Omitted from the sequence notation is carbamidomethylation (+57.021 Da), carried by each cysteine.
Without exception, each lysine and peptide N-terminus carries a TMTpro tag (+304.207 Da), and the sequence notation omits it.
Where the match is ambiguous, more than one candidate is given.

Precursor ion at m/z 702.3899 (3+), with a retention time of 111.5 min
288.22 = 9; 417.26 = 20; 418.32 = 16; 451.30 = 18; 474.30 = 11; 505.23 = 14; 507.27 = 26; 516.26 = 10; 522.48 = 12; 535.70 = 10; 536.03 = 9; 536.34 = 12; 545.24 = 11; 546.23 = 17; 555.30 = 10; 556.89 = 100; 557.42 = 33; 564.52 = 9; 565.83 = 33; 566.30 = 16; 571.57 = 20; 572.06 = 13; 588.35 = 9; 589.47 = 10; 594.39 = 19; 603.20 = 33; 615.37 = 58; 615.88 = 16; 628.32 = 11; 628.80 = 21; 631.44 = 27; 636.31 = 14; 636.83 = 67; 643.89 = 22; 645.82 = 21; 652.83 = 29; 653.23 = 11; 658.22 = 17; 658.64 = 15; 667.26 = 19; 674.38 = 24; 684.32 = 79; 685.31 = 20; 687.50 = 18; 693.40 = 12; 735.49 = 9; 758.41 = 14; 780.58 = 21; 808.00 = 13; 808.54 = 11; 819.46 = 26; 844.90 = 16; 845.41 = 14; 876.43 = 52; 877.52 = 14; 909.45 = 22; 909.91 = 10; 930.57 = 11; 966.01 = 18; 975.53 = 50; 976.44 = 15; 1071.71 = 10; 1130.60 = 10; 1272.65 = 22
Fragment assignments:
b8-18(2+): 556.89
b9(2+): 615.37
y7: 876.43
y8: 975.53
b8(2+): 565.83
y11(2+): 652.83
y6: 819.46
b10(2+) or y11-18(2+): 643.89
b14(2+): 909.45
b12(2+): 780.58
y3: 417.26
b15(2+): 966.01
y4: 546.23
b13(2+): 844.90
y8 13C: 976.44
y7 13C: 877.52
b6: 930.57
b8: 1130.60
y10(2+): 588.35
y2: 288.22
Call: QAALLETVVGCLEELR - 99%
Mods: only the fixed ones
Chemical formula: C85[13C]7H158N22[15N]2O29S
Calculated monoisotopic mass: 2104.1523 Da
Precursor error: -2.1 ppm
Share of listed intensity explained: 41%

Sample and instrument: Species of origin: Streptomyces formicae. Experimental condition: material: whole-cell biomass; medium: SFM agar; time: 5 days growth. enzyme=trypsin. The spectra come from Orbitrap Eclipse, and fragmentation was by CID. Fragment tolerance: 0.5 m/z.